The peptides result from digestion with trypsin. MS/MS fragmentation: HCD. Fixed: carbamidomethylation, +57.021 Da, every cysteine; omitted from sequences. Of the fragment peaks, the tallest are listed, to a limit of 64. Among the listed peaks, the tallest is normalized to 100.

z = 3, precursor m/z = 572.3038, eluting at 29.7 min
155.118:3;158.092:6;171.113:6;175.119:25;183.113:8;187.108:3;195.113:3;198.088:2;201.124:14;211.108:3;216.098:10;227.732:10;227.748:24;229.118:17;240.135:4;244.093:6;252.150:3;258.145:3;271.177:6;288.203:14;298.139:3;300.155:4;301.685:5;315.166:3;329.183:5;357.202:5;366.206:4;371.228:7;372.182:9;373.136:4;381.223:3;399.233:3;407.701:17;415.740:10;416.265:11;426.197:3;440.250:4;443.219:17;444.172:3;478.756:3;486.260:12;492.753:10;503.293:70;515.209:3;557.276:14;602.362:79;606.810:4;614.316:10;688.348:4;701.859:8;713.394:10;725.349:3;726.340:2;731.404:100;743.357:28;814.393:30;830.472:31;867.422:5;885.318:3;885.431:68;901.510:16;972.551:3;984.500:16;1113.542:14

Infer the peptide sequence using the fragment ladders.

A neutral mass of 1713.890 Da follows from the precursor at m/z 572.3038 with charge 3+.

For the y series, read from the C-terminus and start from water plus a proton (19.018):
y1 175.119: +156.101 = R
y2 288.203: +113.084 = L/I
y3 416.265: +128.062 = Q
y4 503.293: +87.028 = S
y5 602.362: +99.069 = V
y6 731.404: +129.042 = E
y7 830.472: +99.068 = V
y8 901.510: +71.038 = A
y9 972.551: +71.041 = A
From: last y ion; to: whole peptide (MH+); difference: 742.35 = a gap, not read here

b ions read from the N-terminal end; the starting point is a proton (1.007):
b2 258.145: +257.138 = a gap that may be E + K, or R + T (this step gives no order)
b3 371.228: +113.083 = L/I
b4 486.260: +115.032 = D
b5 614.316: +128.056 = Q
b6 743.357: +129.041 = E
b7 814.393: +71.036 = A
b8 885.431: +71.038 = A
b9 984.500: +99.069 = V
b10 1113.542: +129.042 = E

These singly charged ions give only part of the sequence: <gap 257.138>LDQEAAVEVSQLR. I and L are not distinguished.

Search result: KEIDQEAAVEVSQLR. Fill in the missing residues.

The gap of 257.138 is KE, calculated 257.138.
Whole peptide: calculated 1713.890 Da, measured 1713.890.

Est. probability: 0.99
Identified fragments:
m/z 158.092: y1-NH3
m/z 171.113: internal-AV
m/z 175.119: y1
m/z 187.108: internal-VS
m/z 198.088: internal-SQ-H2O
m/z 201.124: internal-ID-CO
m/z 216.098: internal-SQ
m/z 229.118: internal-ID
m/z 240.135: b2-H2O
m/z 244.093: internal-DQ
m/z 252.150: y4²⁺
m/z 258.145: b2
m/z 271.177: y2-NH3
m/z 288.203: y2
m/z 300.155: internal-AVE
m/z 301.685: y5²⁺
m/z 315.166: internal-VSQ
m/z 329.183: internal-SQL
m/z 357.202: y6-H2O²⁺
m/z 366.206: y6²⁺
m/z 371.228: b3
m/z 372.182: b6²⁺
m/z 373.136: internal-DQE
m/z 399.233: y3-NH3
m/z 407.701: b7²⁺
m/z 415.740: y7²⁺
m/z 416.265: y3
m/z 443.219: b8²⁺
m/z 444.172: internal-DQEA
m/z 486.260: b4
m/z 492.753: b9²⁺
m/z 503.293: y4
m/z 557.276: b10²⁺
m/z 602.362: y5
m/z 606.810: b11²⁺
m/z 614.316: b5
m/z 713.394: y6-H2O
m/z 725.349: b6-H2O
m/z 731.404: y6
m/z 743.357: b6
m/z 814.393: b7
m/z 830.472: y7
m/z 867.422: b8-H2O
m/z 885.431: b8
m/z 901.510: y8
m/z 972.551: y9
m/z 984.500: b9
m/z 1113.542: b10